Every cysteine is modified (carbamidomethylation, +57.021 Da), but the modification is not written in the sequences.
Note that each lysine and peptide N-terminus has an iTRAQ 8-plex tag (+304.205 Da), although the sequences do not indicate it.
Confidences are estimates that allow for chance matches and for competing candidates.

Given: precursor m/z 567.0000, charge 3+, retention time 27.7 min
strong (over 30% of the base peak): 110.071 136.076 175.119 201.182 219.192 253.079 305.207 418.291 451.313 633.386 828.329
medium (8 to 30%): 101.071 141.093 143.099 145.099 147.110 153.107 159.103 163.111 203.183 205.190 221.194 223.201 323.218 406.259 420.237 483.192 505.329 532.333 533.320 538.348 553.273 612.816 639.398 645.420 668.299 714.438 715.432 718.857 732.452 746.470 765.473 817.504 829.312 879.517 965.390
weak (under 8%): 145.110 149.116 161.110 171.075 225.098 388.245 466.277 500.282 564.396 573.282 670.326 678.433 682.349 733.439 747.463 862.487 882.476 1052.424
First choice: TVQLANETSK
ID confidence: 99%
Calculated monoisotopic mass: 1697.9773 Da; Cleavages seen: 8 of 9; From protein: Putative ribosome-binding protein 1-like isoform X11 (C7M84_012482, A0A423UA04); Protein's organism: Penaeus vannamei; Neutral mass: 1697.978 Da; Residues the ladder does not order: N6-E7
Assigned peaks:
m/z 451.313: y1
m/z 633.386: b3
m/z 538.348: y2
m/z 505.329: b2
m/z 406.259: b1
m/z 639.398: y3
m/z 746.470: b4
m/z 817.504: b5
m/z 101.071: Imm-Q
m/z 882.476: y5

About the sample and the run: Sampled organism(s): Penaeus vannamei. The sample: material: hepatopancreas; treatment: white spot syndrome virus infection; time: 12 h post infection. Proteins were digested with trypsin. Instrument used: Q Exactive HF.